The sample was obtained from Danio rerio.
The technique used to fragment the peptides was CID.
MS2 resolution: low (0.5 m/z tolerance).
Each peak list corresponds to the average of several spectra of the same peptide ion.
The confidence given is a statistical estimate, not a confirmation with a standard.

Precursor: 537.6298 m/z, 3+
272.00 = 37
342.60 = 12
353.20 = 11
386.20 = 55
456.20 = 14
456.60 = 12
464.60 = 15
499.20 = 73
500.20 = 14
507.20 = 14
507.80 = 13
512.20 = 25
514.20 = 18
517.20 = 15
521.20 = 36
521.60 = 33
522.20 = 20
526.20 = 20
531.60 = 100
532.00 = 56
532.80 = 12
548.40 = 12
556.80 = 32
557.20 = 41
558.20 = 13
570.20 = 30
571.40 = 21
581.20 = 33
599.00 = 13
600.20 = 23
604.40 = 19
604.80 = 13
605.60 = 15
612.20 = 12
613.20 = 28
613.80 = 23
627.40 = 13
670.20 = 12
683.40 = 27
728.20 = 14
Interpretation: ELQDIESILALNPR
Posterior probability: 99%
Lower-ranked matches: none found
Elemental formula: C70H119N19O24
Monoisotopic mass: 1609.8675 Da
Cleavages seen: 6 of 13
Residues whose order the peaks leave open: E1-E6, S7-I8, P13-R14
Interpreted peaks:
- parent-H2O³⁺, 531.60
- y4, 499.20
- y3, 386.20
- b10²⁺, 557.20
- y2, 272.00
- b9²⁺, 521.20
- b5-H2O, 581.20
- y5, 570.20
- b11²⁺, 613.20
- y6, 683.40
- b11-H2O²⁺, 604.40
- b8²⁺, 464.60
- y4+i, 500.20
- b6, 728.20
- b12²⁺, 670.20